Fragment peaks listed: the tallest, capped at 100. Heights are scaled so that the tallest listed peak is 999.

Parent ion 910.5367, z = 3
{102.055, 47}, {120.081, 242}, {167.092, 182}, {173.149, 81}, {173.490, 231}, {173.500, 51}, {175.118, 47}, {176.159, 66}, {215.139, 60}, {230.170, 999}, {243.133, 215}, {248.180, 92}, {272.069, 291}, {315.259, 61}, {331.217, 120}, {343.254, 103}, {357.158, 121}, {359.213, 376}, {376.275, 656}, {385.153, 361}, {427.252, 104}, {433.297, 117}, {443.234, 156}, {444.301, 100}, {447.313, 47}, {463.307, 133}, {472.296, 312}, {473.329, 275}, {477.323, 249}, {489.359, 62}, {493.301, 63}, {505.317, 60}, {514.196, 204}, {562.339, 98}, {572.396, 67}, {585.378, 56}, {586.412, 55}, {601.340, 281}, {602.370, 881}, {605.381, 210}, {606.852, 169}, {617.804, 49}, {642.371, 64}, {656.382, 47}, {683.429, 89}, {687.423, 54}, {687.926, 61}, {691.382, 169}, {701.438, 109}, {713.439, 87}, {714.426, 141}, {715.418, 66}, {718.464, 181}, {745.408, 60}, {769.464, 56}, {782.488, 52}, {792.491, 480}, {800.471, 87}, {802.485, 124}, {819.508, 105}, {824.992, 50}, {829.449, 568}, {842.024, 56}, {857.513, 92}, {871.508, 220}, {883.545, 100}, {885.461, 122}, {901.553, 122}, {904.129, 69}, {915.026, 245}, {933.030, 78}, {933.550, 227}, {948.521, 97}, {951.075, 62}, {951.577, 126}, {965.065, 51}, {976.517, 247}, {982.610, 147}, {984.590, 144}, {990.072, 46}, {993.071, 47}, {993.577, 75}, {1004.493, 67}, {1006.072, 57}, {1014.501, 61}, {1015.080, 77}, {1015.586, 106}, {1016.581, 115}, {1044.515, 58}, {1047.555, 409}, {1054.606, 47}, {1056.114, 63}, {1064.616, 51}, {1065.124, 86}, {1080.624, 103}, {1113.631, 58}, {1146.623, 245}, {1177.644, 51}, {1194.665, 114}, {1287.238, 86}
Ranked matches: {"(tmt)-EIELDFAVPLK(tmt)DVTVPEK(tmt)": 0.99}
PTMs: a TMT 6/10/11-plex tag on the N-terminus, a TMT 6/10/11-plex tag on K11 and a TMT 6/10/11-plex tag on K18
Elemental formula: C118[13C]12H212N23[15N]3O36
Monoisotopic mass: 2728.5871 Da
Error: +0.4 ppm
Matched intensity: 55%
Bonds covered: 16 of 17
Neutral mass: 2728.588 Da
Residues whose order the peaks leave open: P9-L10
Fragment assignments: imm. E at 102.055, imm. F at 120.081, internal-IE-CO at 215.139, cleaved tag at 230.170, internal-IE at 243.133, a1 at 331.217, b1 at 359.213, y1 at 376.275, a2 at 444.301, b2 at 472.296, y2 at 505.317, b3 at 601.340, y3 at 602.370, y4-H2O at 683.429, y8++ at 687.423, y8++ isotope at 687.926, y4 at 701.438, b4 at 714.426, y10++ at 792.491, y5 at 802.485, b5 at 829.449, y11++ at 842.024, b11++ at 857.513, y6-H2O at 883.545, y6 at 901.553, b12++ at 915.026, a6 at 948.521, y13++ at 951.075, y13++ isotope at 951.577, b6 at 976.517, b14-H2O++ at 1006.072, b14++ at 1015.080, b14++ isotope at 1015.586, y7 at 1016.581, b7 at 1047.555, b15-NH3++ at 1056.114, b15++ at 1064.616, y15++ at 1065.124, b8 at 1146.623

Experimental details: Derived from Sus scrofa domesticus. Recorded for this sample: strain: Large White; material: myocardial tissue. The digest was prepared with trypsin. MS instrument: Orbitrap Fusion | fragmentation: HCD.